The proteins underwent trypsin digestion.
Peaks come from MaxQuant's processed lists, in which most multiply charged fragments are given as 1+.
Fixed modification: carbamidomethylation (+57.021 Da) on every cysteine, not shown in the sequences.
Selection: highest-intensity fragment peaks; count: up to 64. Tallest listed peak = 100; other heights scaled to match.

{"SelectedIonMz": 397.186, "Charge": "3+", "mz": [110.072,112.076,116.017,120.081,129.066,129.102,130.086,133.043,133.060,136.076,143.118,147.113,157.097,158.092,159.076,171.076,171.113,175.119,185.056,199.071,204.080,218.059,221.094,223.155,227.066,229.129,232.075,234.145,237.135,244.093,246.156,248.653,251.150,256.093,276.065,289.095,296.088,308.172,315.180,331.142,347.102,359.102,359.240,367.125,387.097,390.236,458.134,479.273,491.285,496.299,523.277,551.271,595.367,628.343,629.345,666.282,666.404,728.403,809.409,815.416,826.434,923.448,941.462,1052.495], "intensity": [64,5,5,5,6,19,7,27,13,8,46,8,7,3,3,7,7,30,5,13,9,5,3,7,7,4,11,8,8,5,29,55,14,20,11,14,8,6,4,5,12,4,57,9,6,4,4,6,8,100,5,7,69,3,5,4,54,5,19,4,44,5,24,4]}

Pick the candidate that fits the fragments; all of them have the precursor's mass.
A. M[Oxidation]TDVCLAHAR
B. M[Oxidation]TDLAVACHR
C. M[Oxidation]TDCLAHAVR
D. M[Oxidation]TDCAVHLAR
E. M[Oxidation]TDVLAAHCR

The peptide is M[Oxidation]TDCAVHLAR (D). A count of matched b and y ions gives 4 for A, 3 for B, 4 for C, 9 for D and 3 for E.

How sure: high
Labelled peaks:
175.119 → y1
246.156 → y2
359.240 → y3
496.299 → y4
248.653 → y4^2+
595.367 → y5
666.404 → y6
826.434 → y7
941.462 → y8
158.092 → y1-NH3
229.129 → y2-NH3
479.273 → y4-NH3
809.409 → y7-NH3
923.448 → y8-H2O
221.094 → a2
143.118 → internal AV-CO
171.113 → internal AV
204.080 → internal CA-CO
223.155 → internal HL-CO
232.075 → internal CA
237.135 → internal VH
251.150 → internal HL
276.065 → internal DC
308.172 → internal AVH
331.142 → internal CAV
347.102 → internal DCA
110.072 → imm(H)
133.043 → imm(C(cam))